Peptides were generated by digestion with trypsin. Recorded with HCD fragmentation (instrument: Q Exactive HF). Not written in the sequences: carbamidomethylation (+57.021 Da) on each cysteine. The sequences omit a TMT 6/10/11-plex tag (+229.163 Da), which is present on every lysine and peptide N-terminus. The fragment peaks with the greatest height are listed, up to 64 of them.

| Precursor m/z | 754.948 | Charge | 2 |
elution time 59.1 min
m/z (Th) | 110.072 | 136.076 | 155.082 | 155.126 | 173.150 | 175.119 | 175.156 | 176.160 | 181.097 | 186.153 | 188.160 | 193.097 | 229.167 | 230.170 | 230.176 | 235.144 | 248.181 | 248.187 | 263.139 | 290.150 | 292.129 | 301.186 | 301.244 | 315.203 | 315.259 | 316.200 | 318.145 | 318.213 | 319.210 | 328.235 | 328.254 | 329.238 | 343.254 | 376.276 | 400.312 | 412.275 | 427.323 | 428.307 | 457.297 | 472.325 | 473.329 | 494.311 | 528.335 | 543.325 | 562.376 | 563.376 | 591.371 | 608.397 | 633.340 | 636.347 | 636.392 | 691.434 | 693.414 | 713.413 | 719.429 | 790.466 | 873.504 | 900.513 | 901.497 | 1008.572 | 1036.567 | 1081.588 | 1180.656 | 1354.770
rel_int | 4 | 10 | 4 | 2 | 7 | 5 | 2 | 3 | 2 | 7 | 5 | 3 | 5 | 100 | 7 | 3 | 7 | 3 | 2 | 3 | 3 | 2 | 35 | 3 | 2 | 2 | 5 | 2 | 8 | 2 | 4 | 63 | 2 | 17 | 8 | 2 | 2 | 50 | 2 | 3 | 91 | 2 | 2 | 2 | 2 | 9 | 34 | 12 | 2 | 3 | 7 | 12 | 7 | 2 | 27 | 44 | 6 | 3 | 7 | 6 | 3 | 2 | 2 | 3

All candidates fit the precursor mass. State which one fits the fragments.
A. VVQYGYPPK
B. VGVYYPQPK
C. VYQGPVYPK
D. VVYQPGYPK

VVYQPGYPK, choice D. Ion types: b and y; matched: 9 for A, 5 for B, 7 for C and 13 for D.

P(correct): 99%
Fragment assignments: y1 = 376.276; y2 = 473.329; y3 = 636.392; y4 = 693.414; y5 = 790.466; y7 = 1081.588; y8 = 1180.656; b1 = 329.238; b2 = 428.307; b3 = 591.371; b4 = 719.429; b6 = 873.504; b7 = 1036.567; y6-NH3 = 901.497; a1 = 301.244; a2 = 400.312; a3 = 563.376; a4 = 691.434; a7 = 1008.572; int(PG) = 155.082; int(VY-CO) = 235.144; int(VY) = 263.139; int(YQ) = 292.129; int(PGY) = 318.145; imm. Y = 136.076; tag ion = 230.170